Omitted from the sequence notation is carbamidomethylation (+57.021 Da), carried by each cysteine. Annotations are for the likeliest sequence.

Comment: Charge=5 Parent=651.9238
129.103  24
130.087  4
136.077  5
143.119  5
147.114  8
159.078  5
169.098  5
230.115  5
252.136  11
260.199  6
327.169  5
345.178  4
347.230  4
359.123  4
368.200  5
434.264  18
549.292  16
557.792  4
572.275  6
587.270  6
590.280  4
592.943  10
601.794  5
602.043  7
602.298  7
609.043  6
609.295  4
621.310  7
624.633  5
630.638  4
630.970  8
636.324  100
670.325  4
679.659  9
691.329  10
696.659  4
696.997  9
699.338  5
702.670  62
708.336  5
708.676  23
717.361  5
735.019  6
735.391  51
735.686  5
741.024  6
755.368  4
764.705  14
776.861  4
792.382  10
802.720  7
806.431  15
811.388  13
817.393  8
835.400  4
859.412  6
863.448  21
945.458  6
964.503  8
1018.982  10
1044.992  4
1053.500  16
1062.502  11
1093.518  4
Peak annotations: 129.103 [y1-H2O] | 130.087 [y1-NH3] | 136.077 [imm Y] | 147.114 [y1] | 159.078 [int TG] | 169.098 [int PA] | 230.115 [int ATG] | 260.199 [y2] | 327.169 [b3-H2O] | 345.178 [b3] | 347.230 [y3] | 368.200 [y7(2+)] | 434.264 [y4] | 549.292 [y5] | 557.792 [y12-H2O(2+)] | 572.275 [b6-H2O] | 590.280 [b6] | 592.943 [b17(3+)] | 601.794 [y13-NH3(2+)] | 602.298 [y13-NH3(2+) iso1] | 630.638 [b18(3+)] | 630.970 [b18(3+) iso1] | 636.324 [y6] | 679.659 [b19(3+)] | 691.329 [b7] | 699.338 [b14-H2O(2+)] | 708.336 [b14(2+)] | 708.676 [b20(3+)] | 735.391 [y7] | 741.024 [b21(3+)] | 764.705 [b22(3+)] | 776.861 [b15(2+)] | 806.431 [y8] | 817.393 [b24(3+)] | 859.412 [b9] | 863.448 [y9] | 945.458 [b18(2+)] | 964.503 [y10] | 1018.982 [b19(2+)] | 1053.500 [b20-H2O(2+)] | 1062.502 [b20(2+)] | 1093.518 [b11]
ID: KTDGSTTPAYAHGQHHSIFSPATGAVSDSSLK (confidence 0.99)
Molecular formula: C140H215N41O49; Precursor mass error: +7.2 ppm; Bond coverage: 22 of 31; Taxon: Arabidopsis thaliana; Observed mass: 3254.583 Da; Order not fixed by the main ion series: K1-D3, G4-T6, P8-A9, Y10-A11, H12-Q14, H16-S17

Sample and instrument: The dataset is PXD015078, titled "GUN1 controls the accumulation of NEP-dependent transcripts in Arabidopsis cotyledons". Source organism: Arabidopsis thaliana. Experimental condition: strain: Col-0; genotype: wild type; material: seedlings (cotyledons); treatment: lincomycin; time: 6 days after sowing; extract: soluble protein fraction. The sample was digested using trypsin. The measurements were made on Q Exactive.